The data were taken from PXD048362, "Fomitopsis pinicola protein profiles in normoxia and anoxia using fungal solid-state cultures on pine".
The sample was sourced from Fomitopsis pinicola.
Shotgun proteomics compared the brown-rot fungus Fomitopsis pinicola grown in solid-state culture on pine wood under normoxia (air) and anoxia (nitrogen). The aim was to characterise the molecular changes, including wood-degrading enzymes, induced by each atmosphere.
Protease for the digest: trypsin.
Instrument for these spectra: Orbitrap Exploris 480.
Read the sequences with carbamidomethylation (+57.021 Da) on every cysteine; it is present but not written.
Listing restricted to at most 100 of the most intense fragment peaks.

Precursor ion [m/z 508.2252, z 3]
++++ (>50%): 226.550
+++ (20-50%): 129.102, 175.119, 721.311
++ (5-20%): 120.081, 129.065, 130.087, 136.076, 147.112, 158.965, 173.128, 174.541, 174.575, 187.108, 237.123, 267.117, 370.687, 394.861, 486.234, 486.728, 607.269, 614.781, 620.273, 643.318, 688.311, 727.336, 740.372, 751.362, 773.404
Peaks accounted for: 175.12 y1 +R, 607.27 y5, 721.31 y6 +N, 486.23 y8++ +HI, 614.78 y11++ +AGE, 688.31 y12++ +F, 267.12 a2, 120.08 imm(F)
Best hit: M[Oxidation]FAGEHINTSEDR - 99%
Chemical formula: C62H95N19O24S; Intensity explained: 28%; Bond coverage: 6 of 12; Measured neutral mass: 1521.654 Da; Stretches of unproven order: A3-E5, H6-I7, T9-D12